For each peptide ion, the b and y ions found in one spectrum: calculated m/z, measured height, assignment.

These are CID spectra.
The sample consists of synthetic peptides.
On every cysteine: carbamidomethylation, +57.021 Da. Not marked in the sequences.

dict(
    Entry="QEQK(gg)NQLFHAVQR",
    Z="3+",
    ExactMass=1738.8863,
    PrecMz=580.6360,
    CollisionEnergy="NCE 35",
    mass_to_charge=[175.119, 201.627, 258.108, 303.178, 305.675, 371.678, 379.209, 386.167, 402.246, 435.751, 473.283, 492.249, 499.780, 556.802, 565.783, 610.342, 628.305, 634.313, 669.831, 677.871, 719.365, 742.348, 757.410, 783.395, 806.421, 870.494, 1112.596],
    y=[20, 10, 40, 50, 330, 40, 270, 30, 160, 400, 340, 40, 290, 999, 50, 400, 10, 30, 90, 549, 20, 230, 320, 30, 30, 60, 20],
    label=["y1", "y3^2", "b2", "y2", "y5^2", "b5^2", "y6^2", "b3", "y3", "y7^2", "y4", "b7^2", "y8^2", "y9^2", "b8^2", "y5", "b4", "b9^2", "b10^2", "y10^2", "b11^2", "b5", "y6", "b12^2", "y12^2", "y7", "y9"]
)

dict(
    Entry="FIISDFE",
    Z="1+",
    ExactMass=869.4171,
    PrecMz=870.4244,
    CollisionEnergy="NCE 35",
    mass_to_charge=[261.160, 295.129, 374.244, 410.156, 461.276, 497.188, 576.303, 610.272, 723.356],
    y=[70, 110, 100, 40, 80, 270, 360, 999, 799],
    label=["b2", "y2", "b3", "y3", "b4", "y4", "b5", "y5", "y6"]
)

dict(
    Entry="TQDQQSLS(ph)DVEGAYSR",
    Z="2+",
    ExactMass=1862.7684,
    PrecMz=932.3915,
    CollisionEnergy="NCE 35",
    mass_to_charge=[262.151, 345.140, 425.214, 473.199, 496.251, 532.208, 553.273, 588.750, 601.258, 632.266, 682.315, 688.290, 760.325, 781.384, 801.374, 817.838, 881.868, 896.411, 1063.409, 1083.399, 1176.493, 1182.467, 1263.525, 1311.510, 1368.531, 1391.584, 1439.569, 1602.632, 1634.669, 1689.664],
    y=[60, 70, 999, 170, 100, 20, 979, 30, 200, 20, 699, 180, 100, 210, 230, 70, 40, 170, 480, 20, 120, 40, 360, 130, 10, 20, 130, 60, 110, 50],
    label=["y2", "b3", "y3", "b4", "y4", "y9^2", "y5", "y10^2", "b5", "y11^2", "y6", "b6", "y13^2", "y7", "b7", "y14^2", "y15^2", "y8", "y9", "b9", "y10", "b10", "y11", "b11", "b12", "y12", "b13", "b14", "y14", "b15"]
)

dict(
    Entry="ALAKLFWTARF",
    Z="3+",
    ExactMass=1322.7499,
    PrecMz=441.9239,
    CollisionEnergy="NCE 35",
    mass_to_charge=[185.128, 247.640, 322.187, 340.679, 393.224, 414.214, 415.750, 466.274, 494.272, 534.803, 570.322, 579.843, 626.864, 644.413, 680.352, 830.492],
    y=[130, 60, 30, 50, 140, 50, 150, 60, 210, 20, 999, 20, 50, 70, 30, 30],
    label=["b2", "y4^2", "y2", "y5^2", "y3", "y6^2", "b7^2", "b8^2", "y4", "y8^2", "y9^2", "b10^2", "y10^2", "b6", "y5", "b7"]
)

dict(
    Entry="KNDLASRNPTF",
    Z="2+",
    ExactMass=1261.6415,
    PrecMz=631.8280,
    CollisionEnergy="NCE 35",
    mass_to_charge=[243.145, 267.134, 315.166, 317.669, 358.172, 364.187, 393.217, 396.704, 450.238, 453.246, 471.256, 478.230, 498.765, 510.759, 542.293, 549.289, 567.781, 634.331, 721.363, 785.426, 792.400, 899.469, 905.484, 996.522, 1020.511, 1097.570, 1134.554],
    y=[50, 50, 30, 10, 120, 140, 20, 40, 130, 70, 60, 100, 190, 120, 120, 999, 390, 10, 320, 140, 490, 270, 370, 30, 290, 20, 500],
    label=["b2", "y2", "b6^2", "y5^2", "b3", "y3", "b7^2", "y7^2", "b8^2", "y8^2", "b4", "y4", "b9^2", "y9^2", "b5", "b10^2", "y10^2", "y5", "y6", "b7", "y7", "b8", "y8", "b9", "y9", "b10", "y10"]
)

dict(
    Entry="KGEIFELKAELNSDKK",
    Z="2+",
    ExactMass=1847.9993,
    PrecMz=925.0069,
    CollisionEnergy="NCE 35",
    mass_to_charge=[275.208, 315.166, 390.235, 428.250, 477.267, 573.330, 575.319, 591.310, 629.856, 686.877, 704.394, 711.385, 730.393, 767.927, 787.907, 817.445, 832.449, 833.436, 851.954, 860.959, 904.473, 945.540, 1016.578, 1032.568, 1145.620, 1258.704, 1274.695, 1372.747, 1421.763, 1459.779, 1534.848, 1574.806],
    y=[60, 20, 30, 80, 30, 40, 60, 80, 30, 70, 300, 30, 20, 40, 410, 240, 70, 150, 999, 979, 330, 190, 90, 250, 420, 150, 90, 80, 150, 30, 50, 330],
    label=["y2", "b3", "y3", "b4", "y4", "y10^2", "b5", "y5", "b11^2", "b12^2", "y6", "y12^2", "b13^2", "y13^2", "b14^2", "b7", "y14^2", "y7", "b15^2", "y15^2", "y8", "b8", "b9", "y9", "b10", "b11", "y11", "b12", "y12", "b13", "y13", "b14"]
)

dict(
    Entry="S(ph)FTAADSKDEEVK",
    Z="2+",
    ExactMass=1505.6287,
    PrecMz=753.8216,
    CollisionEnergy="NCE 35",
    mass_to_charge=[246.181, 315.074, 374.198, 375.224, 416.122, 417.714, 444.679, 475.227, 487.159, 502.192, 504.266, 510.746, 546.264, 558.196, 566.713, 596.788, 619.293, 631.235, 670.322, 673.223, 680.769, 747.388, 834.420, 888.350, 949.447, 1003.377, 1020.484, 1091.521, 1132.419, 1192.569, 1261.462, 1360.530],
    y=[310, 80, 40, 80, 130, 20, 40, 30, 80, 60, 430, 70, 200, 60, 30, 999, 210, 10, 809, 90, 40, 10, 669, 40, 500, 190, 450, 310, 60, 20, 240, 120],
    label=["y2", "b2", "y6^2", "y3", "b3", "y7^2", "b8^2", "y8^2", "b4", "b9^2", "y4", "y9^2", "y10^2", "b5", "b10^2", "y11^2", "y5", "b11^2", "y12^2", "b6", "b12^2", "y6", "y7", "b8", "y8", "b9", "y9", "y10", "b10", "y11", "b11", "b12"]
)

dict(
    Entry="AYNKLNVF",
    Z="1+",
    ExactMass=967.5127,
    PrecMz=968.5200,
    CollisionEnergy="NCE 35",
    mass_to_charge=[349.151, 477.246, 590.330, 620.377, 704.373, 734.420, 803.441],
    y=[20, 80, 220, 50, 170, 40, 999],
    label=["b3", "b4", "b5", "y5", "b6", "y6", "b7"]
)

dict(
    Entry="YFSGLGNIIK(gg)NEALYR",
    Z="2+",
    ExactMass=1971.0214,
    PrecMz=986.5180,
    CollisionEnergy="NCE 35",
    mass_to_charge=[311.139, 338.182, 398.171, 451.266, 455.193, 522.303, 560.809, 568.277, 617.351, 625.298, 651.346, 674.373, 702.883, 739.341, 759.425, 765.389, 787.936, 817.930, 831.452, 852.425, 904.986, 965.509, 1007.527, 1120.611, 1207.647, 1233.695, 1321.690, 1347.738, 1404.759, 1450.733, 1517.844, 1521.770, 1574.865, 1634.854, 1661.897, 1797.917],
    y=[20, 180, 20, 220, 30, 300, 20, 70, 20, 40, 190, 30, 70, 50, 60, 789, 150, 30, 659, 190, 90, 130, 929, 999, 180, 250, 50, 200, 569, 70, 40, 70, 40, 100, 50, 80],
    label=["b2", "y2", "b3", "y3", "b4", "y4", "y8^2", "b5", "y9^2", "b6", "y5", "y10^2", "y11^2", "b7", "y12^2", "y6", "y13^2", "b14^2", "y14^2", "b8", "y15^2", "b9", "y7", "y8", "b10", "y9", "b11", "y10", "y11", "b12", "y12", "b13", "y13", "b14", "y14", "b15"]
)

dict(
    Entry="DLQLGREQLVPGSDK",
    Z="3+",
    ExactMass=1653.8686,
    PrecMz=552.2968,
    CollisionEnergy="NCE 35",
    mass_to_charge=[229.118, 252.127, 301.661, 342.195, 357.177, 358.203, 406.193, 422.232, 470.261, 470.746, 486.753, 503.246, 527.282, 564.804, 576.822, 593.315, 602.314, 625.349, 649.857, 683.383, 697.375, 713.886, 715.398, 754.889, 812.426, 843.457, 940.485, 972.500, 1053.569, 1152.637],
    y=[70, 80, 40, 20, 160, 30, 20, 30, 300, 90, 20, 879, 420, 50, 999, 669, 150, 10, 639, 40, 20, 539, 170, 10, 10, 20, 20, 10, 50, 30],
    label=["b2", "y5^2", "y6^2", "b6^2", "b3", "y7^2", "y4", "y8^2", "b4", "b8^2", "y9^2", "y5", "b5", "y10^2", "b10^2", "y11^2", "y6", "b11^2", "y12^2", "b6", "b13^2", "y13^2", "y7", "b14^2", "b7", "y8", "b8", "y9", "b9", "b10"]
)

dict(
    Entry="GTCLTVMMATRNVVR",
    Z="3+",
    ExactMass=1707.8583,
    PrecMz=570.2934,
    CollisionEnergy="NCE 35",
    mass_to_charge=[175.119, 187.132, 244.153, 274.187, 319.107, 322.204, 373.256, 408.246, 432.191, 473.766, 487.299, 533.239, 539.286, 588.821, 611.791, 632.307, 639.344, 643.400, 668.812, 695.887, 718.346, 744.448, 763.348, 767.881, 775.902, 826.426, 894.388, 965.425],
    y=[30, 10, 10, 40, 80, 20, 80, 100, 80, 80, 60, 90, 200, 350, 30, 40, 889, 50, 50, 729, 30, 10, 30, 70, 999, 20, 20, 20],
    label=["y1", "y3^2", "y4^2", "y2", "b3", "y5^2", "y3", "y7^2", "b4", "y8^2", "y4", "b5", "y9^2", "y10^2", "b11^2", "b6", "y11^2", "y5", "b12^2", "y12^2", "b13^2", "y6", "b7", "b14^2", "y13^2", "y14^2", "b8", "b9"]
)

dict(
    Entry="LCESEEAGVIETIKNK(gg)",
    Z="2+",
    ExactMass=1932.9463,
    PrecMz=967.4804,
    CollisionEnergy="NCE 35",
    mass_to_charge=[274.122, 375.199, 403.165, 490.197, 503.294, 529.814, 558.325, 616.378, 619.239, 658.364, 717.425, 722.886, 748.282, 766.402, 780.385, 819.319, 830.923, 837.406, 846.468, 876.340, 910.938, 959.552, 975.409, 1058.620, 1088.493, 1115.642, 1186.679, 1217.535, 1315.722, 1318.583, 1431.667, 1444.764, 1531.796, 1559.762, 1660.839, 1673.805],
    y=[10, 270, 90, 20, 619, 30, 10, 270, 60, 50, 619, 20, 100, 60, 30, 160, 110, 30, 999, 120, 749, 579, 180, 230, 330, 739, 480, 180, 330, 110, 150, 80, 120, 50, 80, 170],
    label=["b2", "y2", "b3", "b4", "y3", "y8^2", "y9^2", "y4", "b5", "y11^2", "y5", "y12^2", "b6", "y13^2", "b14^2", "b7", "y14^2", "b15^2", "y6", "b8", "y15^2", "y7", "b9", "y8", "b10", "y9", "y10", "b11", "y11", "b12", "b13", "y12", "y13", "b14", "y14", "b15"]
)

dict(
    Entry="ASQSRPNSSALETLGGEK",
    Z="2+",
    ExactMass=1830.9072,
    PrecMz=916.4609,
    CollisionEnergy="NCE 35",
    mass_to_charge=[276.155, 333.177, 374.167, 390.198, 458.218, 459.251, 493.736, 502.767, 503.282, 530.268, 550.278, 603.304, 604.330, 614.799, 651.830, 665.323, 721.865, 729.881, 733.373, 741.364, 750.376, 773.397, 778.887, 828.396, 837.426, 843.408, 846.457, 880.942, 986.465, 1004.526, 1091.558, 1099.549, 1205.601, 1228.592, 1302.654, 1329.639, 1442.723, 1499.745, 1545.787, 1556.766, 1685.809],
    y=[12, 86, 12, 247, 37, 62, 25, 86, 173, 197, 25, 37, 481, 49, 49, 74, 111, 62, 382, 123, 25, 210, 74, 160, 259, 99, 210, 333, 382, 86, 62, 419, 37, 999, 703, 382, 679, 247, 37, 136, 136],
    label=["y2", "y3", "b4", "y4", "b9^2", "y9^2", "b10^2", "y10^2", "y5", "b5", "b11^2", "y12^2", "y6", "b12^2", "y13^2", "b13^2", "b14^2", "y14^2", "y7", "b7", "b15^2", "y15^2", "b16^2", "b8", "y16^2", "b17^2", "y8", "y17^2", "b10", "y10", "y11", "b11", "y12", "b12", "y13", "b13", "b14", "b15", "y15", "b16", "b17"]
)

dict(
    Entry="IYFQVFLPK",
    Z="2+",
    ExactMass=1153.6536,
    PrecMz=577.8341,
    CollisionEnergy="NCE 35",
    mass_to_charge=[244.166, 252.663, 277.155, 357.250, 366.226, 424.223, 439.760, 504.318, 521.292, 552.282, 603.386, 651.350, 731.445, 798.419, 878.513, 911.503, 1008.555, 1041.577],
    y=[170, 20, 230, 240, 10, 80, 150, 170, 170, 250, 130, 100, 170, 240, 999, 320, 80, 90],
    label=["y2", "y4^2", "b2", "y3", "y6^2", "b3", "y7^2", "y4", "y8^2", "b4", "y5", "b5", "y6", "b6", "y7", "b7", "b8", "y8"]
)